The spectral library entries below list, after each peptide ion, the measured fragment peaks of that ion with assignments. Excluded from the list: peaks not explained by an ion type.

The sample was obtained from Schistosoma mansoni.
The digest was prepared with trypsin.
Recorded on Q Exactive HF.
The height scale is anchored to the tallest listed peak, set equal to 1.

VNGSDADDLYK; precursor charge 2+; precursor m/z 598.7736
84.081 | 0.73 (Imm-K-NH3) / 86.097 | 0.39 (Imm-L/I) / 88.040 | 0.10 (Imm-D) / 129.102 | 0.66 (y1-H2O) / 130.086 | 0.59 (y1-NH3) /
136.076 | 0.92 (Imm-Y) / 147.113 | 0.61 (y1) / 172.071 | 0.07 (internal-NG) / 186.123 | 0.07 (a2) / 197.092 | 0.29 (b2-NH3) /
214.118 | 0.23 (b2) / 271.140 | 0.06 (b3) / 292.164 | 0.06 (y2-H2O) / 302.099 | 0.08 (internal-DAD) / 310.176 | 0.62 (y2) /
417.125 | 0.07 (internal-DADD) / 423.260 | 0.36 (y3) / 538.287 | 0.16 (y4) / 653.313 | 0.23 (y5) / 724.351 | 0.46 (y6) /
839.376 | 0.77 (y7) / 926.403 | 0.15 (y8) / 983.430 | 1.00 (y9) / 1080.455 | 0.15 (y10-NH3) / 1097.473 | 0.21 (y10)
How sure: almost certain

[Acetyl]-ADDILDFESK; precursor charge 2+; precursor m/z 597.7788
84.081 | 0.09 (Imm-K-NH3) / 86.060 | 0.07 (a1) / 86.097 | 1.00 (Imm-L/I) / 88.039 | 0.12 (Imm-D) / 114.055 | 0.32 (b1) /
120.081 | 0.41 (Imm-F) / 129.102 | 0.12 (y1-H2O) / 147.112 | 0.12 (y1) / 203.066 | 0.09 (internal-DD-CO) / 229.082 | 0.29 (b2) /
231.061 | 0.19 (internal-DD) / 234.145 | 0.31 (y2) / 277.117 | 0.07 (internal-FE) / 344.109 | 0.34 (b3) / 345.176 | 0.16 (y3-H2O) /
363.187 | 0.07 (y3) / 510.257 | 0.17 (y4) / 625.283 | 0.34 (y5) / 738.363 | 0.60 (y6)
How sure: almost certain

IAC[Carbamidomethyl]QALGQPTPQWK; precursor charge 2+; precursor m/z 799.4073
129.102 | 0.32 (y1-H2O) / 133.042 | 0.16 (Imm-C(cam)) / 147.112 | 0.20 (y1) / 159.092 | 0.05 (Imm-W) / 185.128 | 0.07 (b2) /
226.119 | 0.21 (internal-QP) / 232.075 | 0.06 (internal-AC[Carbamidomethyl]) / 289.096 | 0.35 (internal-C[Carbamidomethyl]Q) / 296.160 | 0.07 (internal-PTP) / 313.187 | 0.07 (internal-QAL) /
333.191 | 0.32 (y2) / 345.158 | 0.05 (b3) / 360.133 | 0.31 (internal-AC[Carbamidomethyl]Q) / 431.171 | 0.06 (internal-AC[Carbamidomethyl]QA) / 540.292 | 0.08 (y4-H2O) /
544.256 | 0.07 (b5) / 558.303 | 1.00 (y4) / 756.402 | 0.86 (y6) / 867.435 | 0.14 (y7-NH3) / 941.483 | 0.69 (y8) /
1054.565 | 0.46 (y9) / 1125.594 | 0.16 (y10)
How sure: almost certain

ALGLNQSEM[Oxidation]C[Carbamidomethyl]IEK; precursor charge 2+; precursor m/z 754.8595
129.102 | 0.59 (y1-H2O) / 130.086 | 0.14 (y1-NH3) / 147.113 | 0.24 (y1) / 157.133 | 0.68 (a2) / 185.128 | 0.67 (b2) /
242.149 | 1.00 (b3) / 258.144 | 0.24 (y2-H2O) / 276.155 | 0.15 (y2) / 549.269 | 0.20 (y4) / 696.303 | 0.09 (y5) /
761.350 | 0.08 (y6-CH4SO) / 848.379 | 0.39 (y7-CH4SO) / 912.381 | 0.67 (y7) / 976.434 | 0.07 (y8-CH4SO) / 1023.410 | 0.14 (y8-NH3) /
1040.433 | 0.14 (y8) / 1090.482 | 0.32 (y9-CH4SO) / 1154.479 | 0.64 (y9) / 1324.575 | 0.13 (y11)
How sure: almost certain

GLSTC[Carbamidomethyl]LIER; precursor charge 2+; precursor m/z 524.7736
74.060 | 0.03 (Imm-T) / 86.097 | 1.00 (Imm-L/I) / 133.042 | 0.01 (Imm-C(cam)) / 143.118 | 0.14 (a2) / 158.092 | 0.04 (y1-NH3) /
171.112 | 0.04 (b2) / 175.119 | 0.11 (y1) / 240.134 | 0.04 (b3-H2O) / 304.161 | 0.02 (y2) / 417.244 | 0.04 (y3) /
530.330 | 0.05 (y4) / 690.358 | 0.17 (y5) / 773.397 | 0.01 (y6-H2O) / 791.403 | 0.11 (y6) / 878.436 | 0.20 (y7)
How sure: almost certain